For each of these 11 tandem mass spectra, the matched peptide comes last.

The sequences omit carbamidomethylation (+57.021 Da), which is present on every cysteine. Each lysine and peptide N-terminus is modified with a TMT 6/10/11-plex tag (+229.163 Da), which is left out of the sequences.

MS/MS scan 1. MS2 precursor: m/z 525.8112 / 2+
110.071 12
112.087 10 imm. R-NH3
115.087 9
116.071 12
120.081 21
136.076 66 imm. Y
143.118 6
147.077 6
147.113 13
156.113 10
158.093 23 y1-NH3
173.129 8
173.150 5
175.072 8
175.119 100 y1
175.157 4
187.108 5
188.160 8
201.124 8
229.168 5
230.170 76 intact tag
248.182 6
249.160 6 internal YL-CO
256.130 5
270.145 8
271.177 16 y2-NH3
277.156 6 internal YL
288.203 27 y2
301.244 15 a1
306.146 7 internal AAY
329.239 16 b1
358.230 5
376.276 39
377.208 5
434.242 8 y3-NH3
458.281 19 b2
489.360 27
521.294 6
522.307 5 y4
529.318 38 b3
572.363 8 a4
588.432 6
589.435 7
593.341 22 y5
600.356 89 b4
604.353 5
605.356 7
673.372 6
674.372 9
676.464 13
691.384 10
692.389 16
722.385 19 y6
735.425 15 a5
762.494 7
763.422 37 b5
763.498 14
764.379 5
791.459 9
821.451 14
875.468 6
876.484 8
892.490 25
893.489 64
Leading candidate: VEAAYLR
Certainty: very high
Bonds covered: 6 of 6

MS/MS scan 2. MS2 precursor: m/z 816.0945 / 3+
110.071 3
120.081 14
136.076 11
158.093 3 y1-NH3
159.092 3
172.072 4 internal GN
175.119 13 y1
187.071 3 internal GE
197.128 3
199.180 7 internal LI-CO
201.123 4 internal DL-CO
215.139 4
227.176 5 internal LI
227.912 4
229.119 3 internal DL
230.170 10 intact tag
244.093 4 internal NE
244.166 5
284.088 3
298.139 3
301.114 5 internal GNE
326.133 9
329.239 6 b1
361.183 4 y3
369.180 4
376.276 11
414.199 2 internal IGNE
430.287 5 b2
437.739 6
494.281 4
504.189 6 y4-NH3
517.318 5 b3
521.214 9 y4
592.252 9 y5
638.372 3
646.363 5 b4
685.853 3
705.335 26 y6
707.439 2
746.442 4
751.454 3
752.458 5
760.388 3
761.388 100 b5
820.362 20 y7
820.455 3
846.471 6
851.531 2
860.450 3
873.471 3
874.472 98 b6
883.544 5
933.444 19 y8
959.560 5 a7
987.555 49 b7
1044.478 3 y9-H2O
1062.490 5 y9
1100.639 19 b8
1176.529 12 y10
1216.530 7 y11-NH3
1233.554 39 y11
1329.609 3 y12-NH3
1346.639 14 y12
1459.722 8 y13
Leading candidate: VTSEDLILIGNELDLACGER
Certainty: very high
Bonds covered: 18 of 19

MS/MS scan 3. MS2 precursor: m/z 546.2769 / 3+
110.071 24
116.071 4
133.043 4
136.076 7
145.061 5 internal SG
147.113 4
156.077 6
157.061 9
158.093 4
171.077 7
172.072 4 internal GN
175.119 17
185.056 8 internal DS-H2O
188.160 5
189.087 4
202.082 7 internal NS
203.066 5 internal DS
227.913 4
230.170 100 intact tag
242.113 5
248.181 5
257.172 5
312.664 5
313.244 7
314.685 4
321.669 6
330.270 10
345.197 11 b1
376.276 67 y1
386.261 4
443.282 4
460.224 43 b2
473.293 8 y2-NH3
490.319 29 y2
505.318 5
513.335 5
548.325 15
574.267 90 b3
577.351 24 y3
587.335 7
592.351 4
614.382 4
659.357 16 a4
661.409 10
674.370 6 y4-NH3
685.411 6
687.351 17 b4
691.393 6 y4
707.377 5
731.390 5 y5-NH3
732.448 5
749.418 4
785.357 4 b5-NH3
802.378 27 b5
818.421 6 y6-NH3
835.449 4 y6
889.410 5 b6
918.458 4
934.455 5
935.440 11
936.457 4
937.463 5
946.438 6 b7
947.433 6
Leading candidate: DDNLDSGNSNK
Certainty: very high
Bonds covered: 10 of 10

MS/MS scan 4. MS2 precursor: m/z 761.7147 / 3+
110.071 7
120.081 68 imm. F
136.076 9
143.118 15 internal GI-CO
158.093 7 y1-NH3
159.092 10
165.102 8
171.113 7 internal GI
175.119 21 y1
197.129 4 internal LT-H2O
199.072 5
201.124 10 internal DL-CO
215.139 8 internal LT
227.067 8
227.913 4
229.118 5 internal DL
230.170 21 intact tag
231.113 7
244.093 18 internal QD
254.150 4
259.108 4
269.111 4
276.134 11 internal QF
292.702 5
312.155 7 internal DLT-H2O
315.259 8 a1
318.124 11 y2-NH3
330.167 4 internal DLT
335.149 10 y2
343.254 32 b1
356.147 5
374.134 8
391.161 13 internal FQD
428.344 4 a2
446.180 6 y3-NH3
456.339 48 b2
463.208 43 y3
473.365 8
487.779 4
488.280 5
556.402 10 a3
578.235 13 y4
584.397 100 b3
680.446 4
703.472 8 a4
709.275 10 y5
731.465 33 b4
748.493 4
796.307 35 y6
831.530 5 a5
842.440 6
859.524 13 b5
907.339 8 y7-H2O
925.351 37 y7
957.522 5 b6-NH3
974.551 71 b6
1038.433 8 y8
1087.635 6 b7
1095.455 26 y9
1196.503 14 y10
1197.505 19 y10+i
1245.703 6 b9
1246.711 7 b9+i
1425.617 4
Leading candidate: LLQFQDLTGIESMDQCR
Certainty: very high
Bonds covered: 16 of 16

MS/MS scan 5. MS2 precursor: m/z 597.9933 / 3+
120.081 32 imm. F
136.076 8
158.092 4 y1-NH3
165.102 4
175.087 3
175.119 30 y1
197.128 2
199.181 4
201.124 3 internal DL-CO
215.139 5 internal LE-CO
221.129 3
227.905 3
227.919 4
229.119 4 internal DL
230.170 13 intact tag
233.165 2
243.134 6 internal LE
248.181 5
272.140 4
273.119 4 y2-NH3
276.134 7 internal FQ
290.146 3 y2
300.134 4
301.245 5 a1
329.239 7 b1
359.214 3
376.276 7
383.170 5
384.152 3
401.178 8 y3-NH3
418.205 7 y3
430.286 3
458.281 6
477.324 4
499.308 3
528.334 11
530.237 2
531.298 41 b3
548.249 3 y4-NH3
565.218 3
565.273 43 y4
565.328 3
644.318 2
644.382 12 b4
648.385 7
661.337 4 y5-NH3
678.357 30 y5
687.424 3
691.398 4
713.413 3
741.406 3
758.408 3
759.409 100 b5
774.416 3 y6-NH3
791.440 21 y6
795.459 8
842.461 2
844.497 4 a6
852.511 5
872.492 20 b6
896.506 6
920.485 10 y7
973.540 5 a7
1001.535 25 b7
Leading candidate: VSDLDLELLFQDR
Certainty: very high
Bonds covered: 11 of 12

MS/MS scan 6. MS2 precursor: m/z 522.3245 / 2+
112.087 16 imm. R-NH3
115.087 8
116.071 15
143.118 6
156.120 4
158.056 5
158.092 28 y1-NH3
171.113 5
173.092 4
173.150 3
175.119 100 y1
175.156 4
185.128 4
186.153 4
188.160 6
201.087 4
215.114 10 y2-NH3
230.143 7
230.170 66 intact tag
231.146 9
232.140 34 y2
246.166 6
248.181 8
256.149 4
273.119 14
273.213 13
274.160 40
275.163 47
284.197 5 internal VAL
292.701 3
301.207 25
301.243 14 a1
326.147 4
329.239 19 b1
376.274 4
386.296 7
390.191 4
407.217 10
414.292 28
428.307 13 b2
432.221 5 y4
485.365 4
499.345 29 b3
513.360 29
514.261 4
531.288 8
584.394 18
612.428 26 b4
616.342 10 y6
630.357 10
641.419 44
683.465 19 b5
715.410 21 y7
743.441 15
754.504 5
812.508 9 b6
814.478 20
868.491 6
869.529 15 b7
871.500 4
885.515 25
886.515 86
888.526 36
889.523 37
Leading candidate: VVALAEGR
Certainty: very high
Bonds covered: 7 of 7

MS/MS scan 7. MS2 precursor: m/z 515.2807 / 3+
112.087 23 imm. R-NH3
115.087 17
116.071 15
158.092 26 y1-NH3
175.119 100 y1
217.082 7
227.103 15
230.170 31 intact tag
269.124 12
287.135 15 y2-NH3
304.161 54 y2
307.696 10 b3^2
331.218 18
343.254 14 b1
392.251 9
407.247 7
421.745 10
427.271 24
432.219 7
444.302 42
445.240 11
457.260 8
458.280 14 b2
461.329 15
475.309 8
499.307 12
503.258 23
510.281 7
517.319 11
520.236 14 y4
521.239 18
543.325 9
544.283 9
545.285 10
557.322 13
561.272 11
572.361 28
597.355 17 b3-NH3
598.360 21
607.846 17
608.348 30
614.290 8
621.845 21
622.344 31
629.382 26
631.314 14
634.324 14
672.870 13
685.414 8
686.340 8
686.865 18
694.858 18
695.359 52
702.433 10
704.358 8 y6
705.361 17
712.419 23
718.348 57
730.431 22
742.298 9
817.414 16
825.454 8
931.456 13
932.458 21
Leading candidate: IDRPEAISEER
Certainty: very high
Bonds covered: 7 of 10

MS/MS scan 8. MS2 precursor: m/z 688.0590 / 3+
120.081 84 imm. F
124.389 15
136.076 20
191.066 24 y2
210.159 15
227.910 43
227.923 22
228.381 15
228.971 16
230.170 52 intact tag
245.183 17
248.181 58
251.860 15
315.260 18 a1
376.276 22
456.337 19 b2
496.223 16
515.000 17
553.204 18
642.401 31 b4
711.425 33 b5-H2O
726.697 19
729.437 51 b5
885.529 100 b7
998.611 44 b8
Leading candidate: LLGESVGIFGTAVILATDG
Certainty: high
Bonds covered: 6 of 18

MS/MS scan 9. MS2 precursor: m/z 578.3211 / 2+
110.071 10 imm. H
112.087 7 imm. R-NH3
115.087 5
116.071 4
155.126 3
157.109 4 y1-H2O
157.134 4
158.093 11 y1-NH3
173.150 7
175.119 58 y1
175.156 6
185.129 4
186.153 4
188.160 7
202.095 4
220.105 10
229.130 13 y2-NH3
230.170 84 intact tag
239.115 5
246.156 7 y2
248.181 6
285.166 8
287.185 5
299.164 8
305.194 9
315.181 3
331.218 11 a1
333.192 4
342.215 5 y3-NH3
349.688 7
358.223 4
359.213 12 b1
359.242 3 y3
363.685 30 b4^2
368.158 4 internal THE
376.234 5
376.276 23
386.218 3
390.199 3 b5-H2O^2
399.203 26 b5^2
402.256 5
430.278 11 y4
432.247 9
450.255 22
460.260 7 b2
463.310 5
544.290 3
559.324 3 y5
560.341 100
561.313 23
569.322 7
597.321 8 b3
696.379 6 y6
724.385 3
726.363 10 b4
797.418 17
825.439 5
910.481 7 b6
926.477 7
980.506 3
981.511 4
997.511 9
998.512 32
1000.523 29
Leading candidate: ETHEALAR
Certainty: very high
Bonds covered: 7 of 7

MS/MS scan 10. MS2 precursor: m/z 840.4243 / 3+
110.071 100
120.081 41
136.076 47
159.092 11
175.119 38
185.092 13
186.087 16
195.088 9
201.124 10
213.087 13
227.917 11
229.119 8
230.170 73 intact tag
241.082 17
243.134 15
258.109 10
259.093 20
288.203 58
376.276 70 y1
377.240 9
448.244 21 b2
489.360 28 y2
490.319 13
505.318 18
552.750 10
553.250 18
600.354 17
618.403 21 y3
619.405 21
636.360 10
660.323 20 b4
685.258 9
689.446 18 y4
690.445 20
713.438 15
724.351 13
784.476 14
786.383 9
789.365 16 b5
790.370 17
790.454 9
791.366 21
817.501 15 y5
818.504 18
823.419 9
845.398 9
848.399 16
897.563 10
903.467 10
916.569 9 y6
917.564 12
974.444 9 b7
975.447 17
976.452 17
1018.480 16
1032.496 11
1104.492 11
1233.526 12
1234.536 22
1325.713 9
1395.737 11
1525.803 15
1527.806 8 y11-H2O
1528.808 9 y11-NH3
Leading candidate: MSPDEGQEELEEVQAELK
Certainty: very high
Bonds covered: 10 of 17

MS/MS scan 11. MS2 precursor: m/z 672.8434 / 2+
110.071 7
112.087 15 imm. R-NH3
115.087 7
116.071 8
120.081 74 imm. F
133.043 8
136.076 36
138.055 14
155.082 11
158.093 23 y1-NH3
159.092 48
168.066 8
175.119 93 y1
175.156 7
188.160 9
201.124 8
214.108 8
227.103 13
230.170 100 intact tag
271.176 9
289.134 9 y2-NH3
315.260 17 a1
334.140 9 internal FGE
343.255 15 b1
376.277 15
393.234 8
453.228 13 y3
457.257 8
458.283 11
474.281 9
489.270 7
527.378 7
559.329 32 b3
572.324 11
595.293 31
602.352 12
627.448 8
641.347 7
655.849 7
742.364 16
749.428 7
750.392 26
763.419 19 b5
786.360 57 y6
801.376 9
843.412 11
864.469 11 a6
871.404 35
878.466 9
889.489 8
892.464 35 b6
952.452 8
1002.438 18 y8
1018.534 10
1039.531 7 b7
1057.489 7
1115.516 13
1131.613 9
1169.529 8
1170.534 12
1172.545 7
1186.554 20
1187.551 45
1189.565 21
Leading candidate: ITDFGEFMR
Certainty: high
Also possible: YSDFEWLR [very low]
The fragments do not clearly separate these candidates.
Bonds covered: 6 of 8

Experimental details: Origin (species): Homo sapiens. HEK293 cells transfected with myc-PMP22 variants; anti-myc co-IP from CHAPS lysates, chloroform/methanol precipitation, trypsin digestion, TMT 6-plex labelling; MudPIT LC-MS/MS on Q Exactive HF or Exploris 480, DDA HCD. Sample details: strain: HEK293; material: cell lysate; treatment: anti-myc co-immunoprecipitation (PMP22 bait); extract: anti-myc immunoprecipitate; method: TMT 6-plex, MudPIT LC-MS/MS. The digest was prepared with trypsin. Which fragmentation method? HCD.